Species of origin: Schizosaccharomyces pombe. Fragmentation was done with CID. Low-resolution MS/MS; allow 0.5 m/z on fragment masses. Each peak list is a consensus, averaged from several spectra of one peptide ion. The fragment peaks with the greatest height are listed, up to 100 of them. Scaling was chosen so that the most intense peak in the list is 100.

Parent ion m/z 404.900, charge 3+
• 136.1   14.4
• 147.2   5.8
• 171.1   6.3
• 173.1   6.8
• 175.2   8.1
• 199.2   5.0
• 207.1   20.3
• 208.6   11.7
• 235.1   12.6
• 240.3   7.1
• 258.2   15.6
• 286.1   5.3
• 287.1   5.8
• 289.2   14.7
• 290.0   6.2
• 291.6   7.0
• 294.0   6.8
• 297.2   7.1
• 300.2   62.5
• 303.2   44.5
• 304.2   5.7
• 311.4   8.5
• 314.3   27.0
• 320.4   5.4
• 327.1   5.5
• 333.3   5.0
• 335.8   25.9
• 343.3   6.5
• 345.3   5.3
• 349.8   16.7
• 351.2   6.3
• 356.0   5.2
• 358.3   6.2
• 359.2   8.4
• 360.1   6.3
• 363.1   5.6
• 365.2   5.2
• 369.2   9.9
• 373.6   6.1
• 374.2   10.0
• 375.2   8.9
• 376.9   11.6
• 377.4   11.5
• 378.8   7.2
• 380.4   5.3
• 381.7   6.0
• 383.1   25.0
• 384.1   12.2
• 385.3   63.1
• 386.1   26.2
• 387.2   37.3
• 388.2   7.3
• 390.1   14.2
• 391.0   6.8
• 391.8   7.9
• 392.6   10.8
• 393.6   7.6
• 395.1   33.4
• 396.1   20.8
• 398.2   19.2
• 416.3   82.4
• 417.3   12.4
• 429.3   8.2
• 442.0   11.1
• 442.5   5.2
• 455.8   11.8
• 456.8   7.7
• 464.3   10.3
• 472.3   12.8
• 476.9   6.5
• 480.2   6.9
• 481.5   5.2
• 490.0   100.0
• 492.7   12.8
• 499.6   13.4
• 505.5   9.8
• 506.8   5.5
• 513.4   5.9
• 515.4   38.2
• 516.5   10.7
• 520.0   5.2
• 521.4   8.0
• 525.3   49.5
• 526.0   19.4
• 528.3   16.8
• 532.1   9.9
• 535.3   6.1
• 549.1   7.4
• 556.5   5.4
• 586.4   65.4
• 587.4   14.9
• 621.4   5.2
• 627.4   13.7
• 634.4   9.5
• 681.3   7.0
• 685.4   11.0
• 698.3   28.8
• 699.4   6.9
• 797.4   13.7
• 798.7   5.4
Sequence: YAGHVVAVLQR
Estimated confidence: secure
PTMs: none
Chemical formula: C55H89N17O14
Monoisotopic mass: 1211.6775 Da
Share of listed intensity explained: 44%
Protein match: Protein sts5 (sts5, O74454)
Residues: 428-438
What each peak is: {"y1+": 175.2, "y2+": 303.2, "y3+": 416.3, "y4+": 515.4, "y4++": 258.2, "y5+": 586.4, "y6+": 685.4, "y6++": 343.3, "y9++": 490.0, "y10++": 525.3, "b2+": 235.1, "b4+": 429.3, "b5+": 528.3, "b6+": 627.4, "b6++": 314.3, "b7+": 698.3, "b7++": 349.8, "b8+": 797.4, "b9++": 455.8, "a2+": 207.1, "Imm-Y": 136.1, "y3+ iso1": 417.3, "y4+ iso1": 516.5, "y5+ iso1": 587.4, "b7+ iso1": 699.4}